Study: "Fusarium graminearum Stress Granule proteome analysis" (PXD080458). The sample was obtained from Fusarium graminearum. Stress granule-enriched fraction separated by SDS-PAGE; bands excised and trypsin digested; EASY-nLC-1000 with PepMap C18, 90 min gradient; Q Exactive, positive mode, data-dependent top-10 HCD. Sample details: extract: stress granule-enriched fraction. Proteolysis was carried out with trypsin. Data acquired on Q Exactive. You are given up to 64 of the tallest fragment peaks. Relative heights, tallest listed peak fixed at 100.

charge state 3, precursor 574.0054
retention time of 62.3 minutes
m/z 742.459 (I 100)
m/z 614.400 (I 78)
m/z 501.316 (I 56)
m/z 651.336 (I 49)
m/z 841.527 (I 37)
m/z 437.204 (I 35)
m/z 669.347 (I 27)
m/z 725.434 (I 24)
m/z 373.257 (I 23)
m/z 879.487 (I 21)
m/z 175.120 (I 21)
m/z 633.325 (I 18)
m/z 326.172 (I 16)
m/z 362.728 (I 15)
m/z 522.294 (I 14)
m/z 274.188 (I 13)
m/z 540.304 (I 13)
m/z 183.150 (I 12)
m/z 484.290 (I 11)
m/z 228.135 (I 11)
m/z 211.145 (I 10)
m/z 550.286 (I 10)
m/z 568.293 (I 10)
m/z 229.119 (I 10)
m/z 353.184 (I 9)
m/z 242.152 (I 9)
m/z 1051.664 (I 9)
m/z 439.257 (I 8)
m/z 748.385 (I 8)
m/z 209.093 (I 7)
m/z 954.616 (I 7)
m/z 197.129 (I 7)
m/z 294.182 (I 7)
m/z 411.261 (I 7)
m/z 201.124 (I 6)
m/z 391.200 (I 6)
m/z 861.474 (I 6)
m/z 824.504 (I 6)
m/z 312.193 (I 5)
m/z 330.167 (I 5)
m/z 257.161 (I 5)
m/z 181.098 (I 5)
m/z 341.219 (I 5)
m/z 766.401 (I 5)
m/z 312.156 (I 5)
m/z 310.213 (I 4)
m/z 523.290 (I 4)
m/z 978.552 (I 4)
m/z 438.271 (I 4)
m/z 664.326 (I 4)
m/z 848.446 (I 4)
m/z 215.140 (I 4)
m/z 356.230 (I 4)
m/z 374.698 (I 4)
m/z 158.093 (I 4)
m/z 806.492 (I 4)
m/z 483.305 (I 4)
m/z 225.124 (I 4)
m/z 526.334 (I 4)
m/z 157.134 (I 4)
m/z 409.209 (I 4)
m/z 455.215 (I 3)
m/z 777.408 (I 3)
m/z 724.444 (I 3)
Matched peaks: y1-NH3 158.093; y1 175.120; int PL-CO 183.150; int IT-H2O 197.129; int LD-CO 201.124; b2-H2O 209.093; int PL 211.145; int IT 215.140; int VQ 228.135; int LD 229.119; int QL 242.152; y2-NH3 257.161; y2 274.188; int PLV 310.213; int DIT-H2O 312.156; a3 312.193; int PLD 326.172; int DIT 330.167; int LVQ 341.219; y3-NH3 356.230; y3 373.257; int TPLV 411.261; b4-H2O 437.204; int PLVQ 438.271; int PLDI 439.257; b4 455.215; y4-H2O 483.305; y4-NH3 484.290; y4 501.316; y9++ 526.334; int PLDIT 540.304; b5-H2O 550.286; y5 614.400; b6-H2O 651.336; b6 669.347; y6-NH3 725.434; y6 742.459; b7-H2O 748.385; b7 766.401; y7-NH3 824.504; y7 841.527; b8-H2O 861.474; b8 879.487; y8 954.616; b9 978.552; y9 1051.664
Peptide call: EPLDITPLVQLQVVR
Reliability: 99%
Chemical formula: C78H134N20O23; Calculated monoisotopic mass: 1718.9931 Da; Matched intensity: 85%; Cleavages seen: 10 of 14; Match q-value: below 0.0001; Taxon: Gibberella zeae; Observed mass: 1718.994 Da